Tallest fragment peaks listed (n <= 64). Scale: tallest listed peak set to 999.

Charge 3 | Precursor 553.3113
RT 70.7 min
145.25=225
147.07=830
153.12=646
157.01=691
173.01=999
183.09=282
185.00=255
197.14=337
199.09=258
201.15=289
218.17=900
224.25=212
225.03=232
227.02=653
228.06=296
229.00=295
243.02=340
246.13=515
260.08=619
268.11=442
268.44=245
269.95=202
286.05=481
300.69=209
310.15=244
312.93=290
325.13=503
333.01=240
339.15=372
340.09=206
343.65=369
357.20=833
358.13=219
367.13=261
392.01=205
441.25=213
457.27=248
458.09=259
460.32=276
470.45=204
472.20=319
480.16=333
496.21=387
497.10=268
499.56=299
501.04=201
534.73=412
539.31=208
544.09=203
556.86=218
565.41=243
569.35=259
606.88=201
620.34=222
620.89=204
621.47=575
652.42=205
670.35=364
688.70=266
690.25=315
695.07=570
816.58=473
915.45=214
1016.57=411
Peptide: DGPMQITVKDLLTVK [firm, 99%]
Theoretical neutral mass: 1656.9120 Da
Matched intensity: 23%
Backbone bonds with an ion: 9 of 14
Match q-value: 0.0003
Source protein: Proline-rich protein 11 (PRR11, Q96HE9)
Residues: 222-236
Organism: Homo sapiens
Interpreted peaks:
b2: 173.01
y1: 147.07
y12(2+): 695.07
y2: 246.13
y7: 816.58
y9: 1016.57
y13(3+): 496.21
y4: 460.32
y10(2+): 565.41
y11-18(2+): 620.34
y8: 915.45
b3: 269.95

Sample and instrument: The sample was prepared from Homo sapiens. The sample: strain: U2OS; material: cell lysate immunoprecipitate; treatment: neocarzinostatin; time: 2 h; antibody: S2P-RNAPII; extract: immunoprecipitation, on-bead digestion. Protease: trypsin. Instrument used: Orbitrap Fusion Lumos. Fragmentation used: HCD. Low-resolution MS/MS; allow 0.5 m/z on fragment masses.